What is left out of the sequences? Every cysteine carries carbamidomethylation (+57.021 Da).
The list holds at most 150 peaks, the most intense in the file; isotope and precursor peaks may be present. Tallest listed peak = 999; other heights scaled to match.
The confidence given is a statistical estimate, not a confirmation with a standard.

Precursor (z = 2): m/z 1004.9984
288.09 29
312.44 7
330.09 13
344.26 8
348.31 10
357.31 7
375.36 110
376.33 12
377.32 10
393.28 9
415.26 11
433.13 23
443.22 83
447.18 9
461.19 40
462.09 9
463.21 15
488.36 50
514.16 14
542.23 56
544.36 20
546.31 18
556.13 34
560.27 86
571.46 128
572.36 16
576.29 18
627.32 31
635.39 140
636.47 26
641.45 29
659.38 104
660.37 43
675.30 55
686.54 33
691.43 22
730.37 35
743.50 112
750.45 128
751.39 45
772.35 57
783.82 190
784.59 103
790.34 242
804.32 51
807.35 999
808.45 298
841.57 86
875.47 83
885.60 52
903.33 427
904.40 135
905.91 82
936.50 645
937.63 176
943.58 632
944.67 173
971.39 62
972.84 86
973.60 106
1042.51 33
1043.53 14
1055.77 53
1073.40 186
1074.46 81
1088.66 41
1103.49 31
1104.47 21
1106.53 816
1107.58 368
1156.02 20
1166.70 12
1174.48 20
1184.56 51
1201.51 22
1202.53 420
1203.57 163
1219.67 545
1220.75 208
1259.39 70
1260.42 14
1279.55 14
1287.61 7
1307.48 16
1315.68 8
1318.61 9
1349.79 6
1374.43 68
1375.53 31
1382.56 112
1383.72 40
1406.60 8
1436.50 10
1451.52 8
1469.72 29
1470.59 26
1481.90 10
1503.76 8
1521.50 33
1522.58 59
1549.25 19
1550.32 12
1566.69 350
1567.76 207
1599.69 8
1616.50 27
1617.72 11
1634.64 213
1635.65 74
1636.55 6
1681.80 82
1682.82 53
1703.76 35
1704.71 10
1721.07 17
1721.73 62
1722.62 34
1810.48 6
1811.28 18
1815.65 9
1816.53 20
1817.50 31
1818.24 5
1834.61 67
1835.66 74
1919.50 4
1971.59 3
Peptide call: VVEDPSYIVAEGDM[+15.9949]LSIR 99%
Mods: oxidation on M14
Theoretical neutral mass: 2007.9823 Da
Mass error: -0.0 ppm
Explained intensity: 74%
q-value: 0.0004
Organism: Bacillus subtilis
Explained peaks: 807.35 is y7, 1106.53 is y10, 936.50 is y8, 1219.67 is y11, 903.33 is b8, 1202.53 is b11, 1107.58 is y10 isotope, 1566.69 is y14, 808.45 is y7 isotope, 790.34 is b7, 1634.64 is b15, 1220.75 is y11 isotope, 1567.76 is y14 isotope, 783.82 is y14²⁺, 1073.40 is b10, 937.63 is y8 isotope, 1203.57 is b11 isotope, 635.39 is y5, 904.40 is b8 isotope, 750.45 is y6, 1382.56 is y12, 375.36 is y3, 841.57 is y15²⁺, 875.47 is a8, 443.22 is b4, 1681.80 is y15, 905.91 is y16²⁺, 1074.46 is b10 isotope, 1635.65 is b15 isotope, 1259.39 is b12, 1374.43 is b13, 1721.73 is b16, 772.35 is b7-H2O, 1682.82 is y15 isotope, 1184.56 is b11-H2O, 488.36 is y4, 751.39 is y6 isotope, 1088.66 is y10-H2O, 1383.72 is y12 isotope, 1703.76 is b16-H2O, 1722.62 is b16 isotope, 1521.50 is b14, 1375.53 is b13 isotope, 627.32 is b6, 1469.72 is y13, 288.09 is y2, 1470.59 is y13 isotope, 636.47 is y5 isotope, 1201.51 is y11-H2O, 1260.42 is b12 isotope, 376.33 is y3 isotope, 1704.71 is b16-H2O isotope

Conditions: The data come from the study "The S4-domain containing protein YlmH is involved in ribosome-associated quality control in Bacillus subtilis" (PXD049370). The sample is from Bacillus subtilis subsp. subtilis str. 168. The study looks for new ribosome rescue factors in Bacillus subtilis and identifies YlmH as a ribosome-associated quality control factor. Proteomics of anti-FLAG pull-downs (YlmH-FLAG, other tagged proteins and an untagged control) confirmed that YlmH co-purifies with 50S ribosomal subunit proteins. Conditions of this sample: strain: 168; material: cells; medium: LB; extract: anti-FLAG affinity pull-down, in-gel tryptic digest. Peptides were generated by digestion with trypsin. Instrument for these spectra: Q Exactive Plus. Expect fragment mass errors of up to 0.5 m/z.